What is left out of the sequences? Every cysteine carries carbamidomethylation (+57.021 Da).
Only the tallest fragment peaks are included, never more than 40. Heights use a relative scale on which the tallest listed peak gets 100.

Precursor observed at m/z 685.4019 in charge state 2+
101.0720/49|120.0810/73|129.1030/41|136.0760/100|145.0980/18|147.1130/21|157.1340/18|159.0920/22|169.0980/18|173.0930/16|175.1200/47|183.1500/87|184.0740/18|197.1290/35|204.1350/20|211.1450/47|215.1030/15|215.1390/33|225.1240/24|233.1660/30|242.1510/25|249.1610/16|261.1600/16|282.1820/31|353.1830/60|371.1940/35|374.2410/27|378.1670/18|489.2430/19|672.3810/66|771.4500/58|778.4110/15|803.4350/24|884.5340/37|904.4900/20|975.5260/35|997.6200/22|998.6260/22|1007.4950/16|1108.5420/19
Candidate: IAPLATTAAWGLGK - 90%
Mass error: +9.3 ppm | Explained intensity: 20% | Backbone bonds with an ion: 7 of 13 | Protein match: Serine/threonine-protein kinase TOR (NCU05608, Q7S6V7) | Observed mass: 1368.789 Da
Peak annotations: [(129.1030, "y1-H2O"), (147.1130, "y1"), (157.1340, "a2"), (159.0920, "immonium W"), (204.1350, "y2"), (282.1820, "b3"), (374.2410, "y4"), (803.4350, "y8"), (904.4900, "y9"), (975.5260, "y10")]

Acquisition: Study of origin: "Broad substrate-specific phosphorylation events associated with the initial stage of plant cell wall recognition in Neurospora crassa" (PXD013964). The analysed material came from Neurospora crassa. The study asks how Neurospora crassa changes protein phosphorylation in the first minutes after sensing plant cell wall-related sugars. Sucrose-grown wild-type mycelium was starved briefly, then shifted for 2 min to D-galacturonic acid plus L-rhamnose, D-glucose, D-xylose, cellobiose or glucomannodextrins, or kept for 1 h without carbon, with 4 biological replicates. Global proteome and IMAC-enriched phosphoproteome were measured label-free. Sample details: strain: FGSC 2489; genotype: wild type; medium: Vogel's salts, pre-grown on 2% sucrose; treatment: D-xylose; dose: 2 mM; time: 2 minute. The digest was prepared with trypsin. Note that the instrument was Q Exactive.